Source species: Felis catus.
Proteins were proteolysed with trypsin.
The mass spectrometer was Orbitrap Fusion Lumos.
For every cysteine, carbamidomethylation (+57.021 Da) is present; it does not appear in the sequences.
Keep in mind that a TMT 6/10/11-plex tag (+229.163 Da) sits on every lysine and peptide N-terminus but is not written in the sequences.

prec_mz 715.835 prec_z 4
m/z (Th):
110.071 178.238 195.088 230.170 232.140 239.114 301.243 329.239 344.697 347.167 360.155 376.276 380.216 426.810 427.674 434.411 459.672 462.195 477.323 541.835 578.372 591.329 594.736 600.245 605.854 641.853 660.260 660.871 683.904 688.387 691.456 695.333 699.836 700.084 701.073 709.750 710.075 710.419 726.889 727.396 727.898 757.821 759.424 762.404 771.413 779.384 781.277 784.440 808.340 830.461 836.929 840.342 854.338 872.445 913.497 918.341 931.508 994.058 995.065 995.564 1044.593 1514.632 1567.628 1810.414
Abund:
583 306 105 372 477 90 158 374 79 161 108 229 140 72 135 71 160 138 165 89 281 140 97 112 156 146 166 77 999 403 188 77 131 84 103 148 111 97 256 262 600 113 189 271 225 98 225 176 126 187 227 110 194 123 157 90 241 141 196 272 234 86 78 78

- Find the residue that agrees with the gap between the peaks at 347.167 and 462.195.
  The gap equals 115.028 and corresponds to aspartate (D), which has a residue mass of 115.027.

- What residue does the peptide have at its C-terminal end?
  Arginine (R)

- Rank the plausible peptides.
  VPFDAATLHTSTAMAAQHGM[Oxidation]DDDGR (very strong)

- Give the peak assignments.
  y2+ = 232.140 | y3+ = 347.167 | y4+ = 462.195 | y7+ = 781.277 | y8+ = 918.341 | y8++ = 459.672 | y11++ = 594.736 | y12++ = 660.260 | y16++ = 840.342 | b1+ = 329.239 | b4+ = 688.387 | b5+ = 759.424 | b6+ = 830.461 | b7+ = 931.508 | b8+ = 1044.593 | b9++ = 591.329 | b10++ = 641.853 | b13++ = 771.413 | b14++ = 836.929 | b15++ = 872.445 | y8-CH4SO+ = 854.338 | y8-CH4SO++ = 427.674 | y15-CH4SO+ = 1514.632 | y16-CH4SO++ = 808.340 | b7-H2O+ = 913.497 | b12-H2O++ = 726.889 | b13-H2O++ = 762.404 | a1+ = 301.243 | precursor-CH4SO++++ = 699.836 | int HG = 195.088 | int HT = 239.114 | int PFD = 360.155 | Imm-H = 110.071 | tag ion = 230.170 | precursor-CH4SO++++ iso1 = 700.084 | b12-H2O++ iso1 = 727.396

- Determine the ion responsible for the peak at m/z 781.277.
  For m/z 781.277, the assignment is y7+: the last 7 residues (GMDDDGR), charge 1+.